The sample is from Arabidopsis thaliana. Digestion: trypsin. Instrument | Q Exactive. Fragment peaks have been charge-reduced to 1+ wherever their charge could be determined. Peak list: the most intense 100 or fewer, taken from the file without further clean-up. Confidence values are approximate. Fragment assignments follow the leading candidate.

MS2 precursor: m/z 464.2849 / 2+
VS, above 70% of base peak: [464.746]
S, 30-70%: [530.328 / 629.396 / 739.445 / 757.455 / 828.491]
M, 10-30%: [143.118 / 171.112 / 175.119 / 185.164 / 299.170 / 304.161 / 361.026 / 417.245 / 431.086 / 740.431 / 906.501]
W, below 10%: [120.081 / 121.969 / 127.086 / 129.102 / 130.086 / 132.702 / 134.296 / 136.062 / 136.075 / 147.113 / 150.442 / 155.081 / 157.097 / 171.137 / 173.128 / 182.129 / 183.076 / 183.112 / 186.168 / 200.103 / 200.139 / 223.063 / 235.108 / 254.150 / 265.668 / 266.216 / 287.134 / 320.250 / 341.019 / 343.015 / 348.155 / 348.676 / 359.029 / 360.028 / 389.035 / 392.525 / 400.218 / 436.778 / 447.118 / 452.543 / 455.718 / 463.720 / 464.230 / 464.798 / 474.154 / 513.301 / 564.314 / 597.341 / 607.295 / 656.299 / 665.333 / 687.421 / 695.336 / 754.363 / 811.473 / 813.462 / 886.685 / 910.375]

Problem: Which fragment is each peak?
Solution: 143.118 a2, 171.112 b2, 175.119 y1, 200.103 internal-AQ, 265.668 y4 2+, 287.134 y2-NH3, 299.170 b3, 304.161 y2, 400.218 y3-NH3, 417.245 y3, 513.301 y4-NH3, 530.328 y4, 629.396 y5, 739.445 y6-H2O, 740.431 y6-NH3, 757.455 y6, 811.473 y7-NH3, 828.491 y7

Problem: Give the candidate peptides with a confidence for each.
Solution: VAQVLLER - secure